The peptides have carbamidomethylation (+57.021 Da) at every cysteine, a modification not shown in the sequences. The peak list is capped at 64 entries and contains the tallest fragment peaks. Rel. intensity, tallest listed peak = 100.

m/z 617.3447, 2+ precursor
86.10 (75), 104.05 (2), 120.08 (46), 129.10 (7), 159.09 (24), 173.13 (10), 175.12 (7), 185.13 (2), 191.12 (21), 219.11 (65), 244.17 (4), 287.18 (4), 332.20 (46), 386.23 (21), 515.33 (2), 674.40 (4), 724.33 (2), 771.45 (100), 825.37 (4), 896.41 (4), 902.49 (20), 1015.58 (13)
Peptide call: FALMPWLTVR
Confidence: almost certain, 99%
Other candidates: none in contention
Molecular formula: C60H92N14O12S; Calculated mass: 1232.6740 Da; Matched intensity: 92%; Backbone bonds with an ion: 5 of 9; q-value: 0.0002; Neutral mass: 1232.675 Da
Explained peaks:
mz,ion
175.12,y1+
674.40,y5+
771.45,y6+
386.23,y6++
902.49,y7+
1015.58,y8+
219.11,b2+
332.20,b3+
191.12,a2+
185.13,int. AL
86.10,L/I immonium
104.05,M immonium
120.08,F immonium
159.09,W immonium

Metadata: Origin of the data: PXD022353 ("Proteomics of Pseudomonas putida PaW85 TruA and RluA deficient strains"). Source species: Pseudomonas putida KT2440. Sample conditions: strain: PaW85 (KT2440 isogenic); material: whole cells; genotype: truA deletion; medium: M9 glucose + casamino acids; time: mid-log phase. The protease here was trypsin. The mass spectrometer was LTQ Orbitrap XL.